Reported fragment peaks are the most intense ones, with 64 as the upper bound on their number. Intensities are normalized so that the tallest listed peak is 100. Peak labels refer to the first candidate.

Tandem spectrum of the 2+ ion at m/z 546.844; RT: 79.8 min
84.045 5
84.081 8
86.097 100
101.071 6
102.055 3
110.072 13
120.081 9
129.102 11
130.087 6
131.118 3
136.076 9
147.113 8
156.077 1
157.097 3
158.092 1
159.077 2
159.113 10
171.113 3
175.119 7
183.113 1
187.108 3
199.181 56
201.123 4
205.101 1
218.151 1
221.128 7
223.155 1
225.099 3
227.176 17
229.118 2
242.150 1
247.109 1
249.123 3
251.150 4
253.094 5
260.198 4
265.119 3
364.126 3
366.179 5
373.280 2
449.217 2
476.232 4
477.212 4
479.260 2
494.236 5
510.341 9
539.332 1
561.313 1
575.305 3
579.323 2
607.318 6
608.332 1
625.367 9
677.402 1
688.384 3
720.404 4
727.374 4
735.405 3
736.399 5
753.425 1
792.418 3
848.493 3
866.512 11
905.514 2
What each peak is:
  84.045 immonium Q-NH3
  84.081 immonium K-NH3
  86.097 immonium L/I
  101.071 immonium Q
  110.072 immonium H
  129.102 y1-H2O
  130.087 y1-NH3
  147.113 y1
  199.181 a2
  223.155 internal HI-CO
  225.099 internal N[Deamidated]H-CO
  227.176 b2
  242.150 internal LQ
  251.150 internal HI
  253.094 internal N[Deamidated]H
  260.198 y2
  366.179 internal N[Deamidated]HI
  373.280 y3
  479.260 internal N[Deamidated]HIL
  494.236 internal LQN[Deamidated]H
  510.341 y4
  625.367 y5
  720.404 b6
  736.399 y6-NH3
  753.425 y6
  866.512 y7
Candidate peptides:
* LILQN[Deamidated]HILK	near certain
Formula: C51H89N13O13 | Calculated monoisotopic mass: 1091.6703 Da | Matched intensity: 71% | Protein: Periostin (POSTN, Q15063) | Protein positions: 427-435 | Observed mass: 1091.673 Da

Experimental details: Sample from Homo sapiens. The sample: material: colon mucosa biopsy; clinical group: rheumatoid arthritis, gastrointestinal healthy; method: label-free LC-MS/MS, Q Exactive Plus, positive DDA. The peptides result from digestion with trypsin. Dissociation method: HCD.